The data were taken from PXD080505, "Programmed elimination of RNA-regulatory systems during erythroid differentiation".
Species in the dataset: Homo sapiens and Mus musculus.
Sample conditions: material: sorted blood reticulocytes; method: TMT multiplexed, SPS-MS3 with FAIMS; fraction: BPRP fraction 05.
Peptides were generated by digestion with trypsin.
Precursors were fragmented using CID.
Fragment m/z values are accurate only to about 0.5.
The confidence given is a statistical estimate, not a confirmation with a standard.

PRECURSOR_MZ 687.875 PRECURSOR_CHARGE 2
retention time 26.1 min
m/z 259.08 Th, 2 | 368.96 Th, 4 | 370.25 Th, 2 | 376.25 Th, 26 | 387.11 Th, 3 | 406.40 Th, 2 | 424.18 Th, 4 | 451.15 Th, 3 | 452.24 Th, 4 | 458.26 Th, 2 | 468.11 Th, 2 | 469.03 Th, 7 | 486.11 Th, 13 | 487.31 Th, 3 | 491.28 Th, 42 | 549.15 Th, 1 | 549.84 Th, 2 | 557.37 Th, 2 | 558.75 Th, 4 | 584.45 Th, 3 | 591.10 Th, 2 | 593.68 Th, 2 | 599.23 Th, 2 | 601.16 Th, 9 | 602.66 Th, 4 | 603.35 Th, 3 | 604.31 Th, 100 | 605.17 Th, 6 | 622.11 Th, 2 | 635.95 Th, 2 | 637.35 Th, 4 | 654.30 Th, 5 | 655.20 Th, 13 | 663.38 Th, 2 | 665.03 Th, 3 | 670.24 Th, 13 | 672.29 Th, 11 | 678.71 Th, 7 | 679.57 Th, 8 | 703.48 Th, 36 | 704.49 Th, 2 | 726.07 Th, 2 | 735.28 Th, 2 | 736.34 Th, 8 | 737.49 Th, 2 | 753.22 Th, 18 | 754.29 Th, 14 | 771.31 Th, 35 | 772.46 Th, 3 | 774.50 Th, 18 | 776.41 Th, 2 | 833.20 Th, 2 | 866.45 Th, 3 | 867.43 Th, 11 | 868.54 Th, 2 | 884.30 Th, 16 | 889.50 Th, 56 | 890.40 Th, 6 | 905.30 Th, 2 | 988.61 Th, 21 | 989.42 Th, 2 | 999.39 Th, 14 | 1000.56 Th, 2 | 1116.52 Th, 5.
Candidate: NGSQVDAVLDK[TMT6plex]
Reliability: firm, 99%
Next best: none found
From protein: Intermembrane lipid transfer protein VPS13C (Vps13c, Q8BX70)
Species: Mus musculus
Precursor neutral mass: 1373.735 Da
Order taken from the database: N1-S3
Annotated peaks: 604.31 y(3) | 889.50 y(6) | 491.28 y(2) | 703.48 y(4) | 771.31 b(8) | 376.25 y(1) | 988.61 y(7) | 774.50 y(5) | 753.22 b(8)-H2O | 884.30 b(9) | 999.39 b(10) | 486.11 b(5) | 655.20 b(7)-NH3 | 867.43 b(9)-NH3 | 672.29 b(7) | 601.16 b(6) | 890.40 y(6) M+1 | 605.17 y(3) M+1 | 654.30 b(7)-H2O | 558.75 y(8)++ | 772.46 b(8) M+1 | 487.31 b(5) M+1 | 387.11 b(4) | 866.45 b(9)-H2O | 549.84 y(8)-H2O++ | 868.54 b(9)-NH3 M+1 | 704.49 y(4) M+1 | 1000.56 b(10) M+1 | 259.08 b(3) | 989.42 y(7) M+1